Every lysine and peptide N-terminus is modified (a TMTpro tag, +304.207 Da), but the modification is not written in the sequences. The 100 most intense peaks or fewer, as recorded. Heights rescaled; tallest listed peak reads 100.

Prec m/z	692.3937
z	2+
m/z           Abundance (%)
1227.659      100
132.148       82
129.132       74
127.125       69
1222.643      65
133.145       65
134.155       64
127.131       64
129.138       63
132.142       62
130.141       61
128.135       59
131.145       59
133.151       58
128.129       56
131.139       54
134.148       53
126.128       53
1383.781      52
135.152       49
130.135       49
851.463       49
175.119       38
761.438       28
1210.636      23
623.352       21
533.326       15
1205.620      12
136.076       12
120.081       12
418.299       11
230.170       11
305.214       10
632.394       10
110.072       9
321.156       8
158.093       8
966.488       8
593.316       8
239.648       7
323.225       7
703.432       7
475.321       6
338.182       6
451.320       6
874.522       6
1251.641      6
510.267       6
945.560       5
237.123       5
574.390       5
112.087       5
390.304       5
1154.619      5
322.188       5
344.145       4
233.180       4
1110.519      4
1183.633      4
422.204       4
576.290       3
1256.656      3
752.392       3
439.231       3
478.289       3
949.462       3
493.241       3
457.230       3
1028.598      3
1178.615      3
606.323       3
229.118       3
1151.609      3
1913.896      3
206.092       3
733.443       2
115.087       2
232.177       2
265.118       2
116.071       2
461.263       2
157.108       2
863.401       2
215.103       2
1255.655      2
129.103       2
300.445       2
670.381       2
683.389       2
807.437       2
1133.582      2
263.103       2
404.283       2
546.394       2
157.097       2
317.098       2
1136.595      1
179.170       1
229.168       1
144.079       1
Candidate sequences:
* LDVEIATYR, probability 0.99
Mods: only the fixed ones
Mass error: -0.1 ppm
Share of listed intensity explained: 79%
Backbone bonds with an ion: 8 of 8
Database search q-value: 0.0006
Measured neutral mass: 1382.773 Da
Peaks accounted for:
  112.09 imm(R-NH3)
  126.13 reporter ion
  127.13 reporter ion
  127.13 reporter ion
  128.13 reporter ion
  128.14 reporter ion
  129.13 reporter ion
  129.14 reporter ion
  130.14 reporter ion
  130.14 reporter ion
  131.14 reporter ion
  131.15 reporter ion
  132.14 reporter ion
  132.15 reporter ion
  133.15 reporter ion
  133.15 reporter ion
  134.15 reporter ion
  134.16 reporter ion
  135.15 reporter ion
  136.08 imm(Y)
  157.11 y1-H2O
  158.09 y1-NH3
  175.12 y1
  305.21 intact tag
  321.16 y2-NH3
  338.18 y2
  344.15 internal DVE
  390.30 a1
  418.30 b1
  422.20 y3-NH3
  439.23 y3
  457.23 internal DVEI
  493.24 y4-NH3
  510.27 y4
  533.33 b2
  606.32 y5-NH3
  623.35 y5
  632.39 b3
  683.39 p-H2O^2
  733.44 a4
  752.39 y6
  761.44 b4
  851.46 y7
  874.52 b5
  945.56 b6
  949.46 y8-NH3
  966.49 y8
  1028.60 b7-H2O
  1383.78 p

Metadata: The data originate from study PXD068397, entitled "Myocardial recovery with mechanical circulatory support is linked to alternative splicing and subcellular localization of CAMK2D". Sample species: Homo sapiens. Protease used: trypsin. The peptides were measured on Q Exactive HF-X. Charge deconvolution was applied to those fragments whose charge was readable.